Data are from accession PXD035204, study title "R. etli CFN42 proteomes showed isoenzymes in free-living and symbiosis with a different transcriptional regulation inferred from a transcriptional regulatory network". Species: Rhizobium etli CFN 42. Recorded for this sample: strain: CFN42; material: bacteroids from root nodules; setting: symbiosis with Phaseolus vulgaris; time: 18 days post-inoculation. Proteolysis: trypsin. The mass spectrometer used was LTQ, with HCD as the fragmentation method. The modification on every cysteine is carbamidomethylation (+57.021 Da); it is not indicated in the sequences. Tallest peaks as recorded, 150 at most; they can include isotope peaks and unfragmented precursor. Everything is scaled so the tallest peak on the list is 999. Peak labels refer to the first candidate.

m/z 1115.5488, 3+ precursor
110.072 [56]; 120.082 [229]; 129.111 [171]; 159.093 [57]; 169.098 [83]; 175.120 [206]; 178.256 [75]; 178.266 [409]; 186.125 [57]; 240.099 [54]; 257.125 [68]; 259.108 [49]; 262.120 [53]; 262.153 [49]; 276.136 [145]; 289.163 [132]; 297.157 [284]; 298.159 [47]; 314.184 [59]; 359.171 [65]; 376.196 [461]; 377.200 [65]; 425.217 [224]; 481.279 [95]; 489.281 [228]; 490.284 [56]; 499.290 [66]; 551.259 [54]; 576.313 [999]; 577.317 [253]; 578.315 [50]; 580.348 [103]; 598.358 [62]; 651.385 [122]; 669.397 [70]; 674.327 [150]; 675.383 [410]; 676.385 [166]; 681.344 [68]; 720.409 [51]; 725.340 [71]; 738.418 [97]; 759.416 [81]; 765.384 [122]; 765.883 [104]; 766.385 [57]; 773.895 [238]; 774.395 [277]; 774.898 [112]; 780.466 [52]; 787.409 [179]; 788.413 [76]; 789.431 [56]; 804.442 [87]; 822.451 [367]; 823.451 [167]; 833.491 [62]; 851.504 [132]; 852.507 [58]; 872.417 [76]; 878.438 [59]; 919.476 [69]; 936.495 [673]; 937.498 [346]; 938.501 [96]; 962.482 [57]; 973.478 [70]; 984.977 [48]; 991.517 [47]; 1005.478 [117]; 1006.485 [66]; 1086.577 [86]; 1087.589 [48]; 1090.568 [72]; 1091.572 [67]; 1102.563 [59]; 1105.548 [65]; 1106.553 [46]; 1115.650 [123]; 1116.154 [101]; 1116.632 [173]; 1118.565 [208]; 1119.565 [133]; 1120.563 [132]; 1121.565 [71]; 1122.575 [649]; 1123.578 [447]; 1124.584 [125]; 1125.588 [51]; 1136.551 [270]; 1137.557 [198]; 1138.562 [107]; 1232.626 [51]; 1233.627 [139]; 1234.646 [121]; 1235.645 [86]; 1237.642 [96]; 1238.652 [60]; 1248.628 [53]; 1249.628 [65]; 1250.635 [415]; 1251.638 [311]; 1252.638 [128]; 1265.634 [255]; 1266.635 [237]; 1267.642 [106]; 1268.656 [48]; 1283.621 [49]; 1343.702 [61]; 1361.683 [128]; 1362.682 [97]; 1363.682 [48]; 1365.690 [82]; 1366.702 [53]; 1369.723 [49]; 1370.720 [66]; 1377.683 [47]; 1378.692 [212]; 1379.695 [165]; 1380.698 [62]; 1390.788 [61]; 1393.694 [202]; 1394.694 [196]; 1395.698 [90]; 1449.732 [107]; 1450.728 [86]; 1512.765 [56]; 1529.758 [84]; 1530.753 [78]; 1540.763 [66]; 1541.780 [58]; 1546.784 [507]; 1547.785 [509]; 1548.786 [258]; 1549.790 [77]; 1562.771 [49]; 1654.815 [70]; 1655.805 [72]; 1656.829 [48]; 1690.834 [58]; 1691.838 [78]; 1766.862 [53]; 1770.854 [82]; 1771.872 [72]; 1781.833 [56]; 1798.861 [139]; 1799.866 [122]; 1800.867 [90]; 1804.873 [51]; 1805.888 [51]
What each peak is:
imm(F)	120.08
imm(W)	159.09
int PA	169.10
y1	175.12
int QQ	257.13
int FN	262.12
int FQ	276.14
y2	289.16
int PAQ	297.16
int PAQ isotope	298.16
y3-NH3	359.17
y3	376.20
y3 isotope	377.20
int PAQQ	425.22
y4	489.28
y4 isotope	490.28
y5	576.31
y5 isotope	577.32
y5 2nd isotope	578.32
b7	674.33
y6	675.38
y6 isotope	676.39
int PAQQWN	725.34
a8	759.42
y13-NH3^2+	765.38
y13-NH3^2+ isotope	765.88
y13-NH3^2+ 2nd isotope	766.39
y13^2+	773.90
y13^2+ isotope	774.40
y13^2+ 2nd isotope	774.90
b8	787.41
b8 isotope	788.41
y7-H2O	804.44
y7	822.45
y7 isotope	823.45
y8-NH3	919.48
y8	936.50
y8 isotope	937.50
y8 2nd isotope	938.50
b9	1005.48
b9 isotope	1006.49
a10	1090.57
a10 isotope	1091.57
y9-NH3	1105.55
y9-NH3 isotope	1106.55
b10	1118.57
b10 isotope	1119.57
b10 2nd isotope	1120.56
b10 3rd isotope	1121.57
y9	1122.58
y9 isotope	1123.58
y9 2nd isotope	1124.58
y9 3rd isotope	1125.59
y10-H2O	1232.63
a11	1237.64
a11 isotope	1238.65
y10	1250.64
y10 isotope	1251.64
y10 2nd isotope	1252.64
b11	1265.63
b11 isotope	1266.64
b11 2nd isotope	1267.64
b11 3rd isotope	1268.66
a12	1365.69
a12 isotope	1366.70
y11	1378.69
y11 isotope	1379.70
y11 2nd isotope	1380.70
b12	1393.69
b12 isotope	1394.69
b12 2nd isotope	1395.70
y12	1449.73
y12 isotope	1450.73
a13	1512.77
y13-NH3	1529.76
y13-NH3 isotope	1530.75
b13	1540.76
y13	1546.78
y13 isotope	1547.79
y13 2nd isotope	1548.79
y13 3rd isotope	1549.79
b14	1654.82
b14 isotope	1655.81
y15	1690.83
y15 isotope	1691.84
a16	1770.85
a16 isotope	1771.87
b16-NH3	1781.83
b16	1798.86
b16 isotope	1799.87
b16 2nd isotope	1800.87
y16	1804.87
y16 isotope	1805.89
Best candidate: GTSTGNRIW[Dioxidation]LFQFNGSPAQQWNFVSLSNR
How sure: 90%
Mods: dioxidation on W9
Molecular formula: C149H218N44O45
Theoretical neutral mass: 3343.6123 Da
Mass error: +3.7 ppm
Taxon: Rhizobium etli
Measured neutral mass: 3343.625 Da
Residues whose order the peaks leave open: G1-R7, G15-S16